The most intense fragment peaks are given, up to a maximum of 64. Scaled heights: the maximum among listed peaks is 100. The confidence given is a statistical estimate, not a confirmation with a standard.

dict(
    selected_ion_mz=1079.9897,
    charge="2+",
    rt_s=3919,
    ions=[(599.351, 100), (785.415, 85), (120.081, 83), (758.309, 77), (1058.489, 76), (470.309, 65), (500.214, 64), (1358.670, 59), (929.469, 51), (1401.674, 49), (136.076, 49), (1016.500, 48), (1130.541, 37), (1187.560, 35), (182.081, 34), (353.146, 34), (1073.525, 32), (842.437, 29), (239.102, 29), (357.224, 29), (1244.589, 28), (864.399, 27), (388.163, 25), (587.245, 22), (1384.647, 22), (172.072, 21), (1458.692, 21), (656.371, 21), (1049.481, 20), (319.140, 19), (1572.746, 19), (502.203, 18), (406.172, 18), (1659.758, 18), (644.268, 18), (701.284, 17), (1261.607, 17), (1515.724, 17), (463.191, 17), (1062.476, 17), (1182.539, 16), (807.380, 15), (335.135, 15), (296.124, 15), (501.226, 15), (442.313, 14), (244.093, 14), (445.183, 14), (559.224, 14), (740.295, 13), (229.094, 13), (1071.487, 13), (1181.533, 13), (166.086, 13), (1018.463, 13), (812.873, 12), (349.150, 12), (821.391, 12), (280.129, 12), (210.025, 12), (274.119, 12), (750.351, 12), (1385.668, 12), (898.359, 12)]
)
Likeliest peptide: RSLLEGEGSSGGGGR(cit)GGGSFGGGY
Confidence: high
PTMs: citrullination on R15
Theoretical neutral mass: 2157.9675 Da
Intensity explained: 71%
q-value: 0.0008
Source protein: Keratin, type I cytoskeletal 10 (KRT10, P13645)
Residues: 450-473
Observed mass: 2157.965 Da
Order taken from the database: R1-L3
Annotation:
| m/z | ion |
|---|---|
| 120.081 | Imm-F |
| 136.076 | Imm-Y |
| 172.072 | int(GGG) |
| 182.081 | y1 |
| 229.094 | int(GGGG) |
| 239.102 | y2 |
| 244.093 | int(GEG) |
| 296.124 | y3 |
| 319.140 | int(FGGG) |
| 335.135 | y4-18 |
| 349.150 | int(GGSF) |
| 353.146 | y4 |
| 357.224 | b3 |
| 442.313 | a4 |
| 470.309 | b4 |
| 500.214 | y5 |
| 587.245 | y6 |
| 599.351 | b5 |
| 644.268 | y7 |
| 656.371 | b6 |
| 701.284 | y8 |
| 740.295 | y9-18 |
| 758.309 | y9 |
| 785.415 | b7 |
| 842.437 | b8 |
| 929.469 | b9 |
| 1016.500 | b10 |
| 1073.525 | b11 |
| 1130.541 | b12 |
| 1187.560 | b13 |
| 1244.589 | b14 |
| 1384.647 | b15-17 |
| 1401.674 | b15 |
| 1458.692 | b16 |
| 1515.724 | b17 |
| 1572.746 | b18 |
| 1659.758 | b19 |

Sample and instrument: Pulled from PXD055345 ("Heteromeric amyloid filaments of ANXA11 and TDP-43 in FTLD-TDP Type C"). Sample from Homo sapiens. Sample conditions: material: prefrontal cortex, sarkosyl-insoluble filament extract; clinical group: FTLD-TDP type C; extract: sarkosyl-insoluble, chymotrypsin digest; fraction: 3. Digestion was done with chymotrypsin. Instrument: Q Exactive Plus; fragmentation: HCD.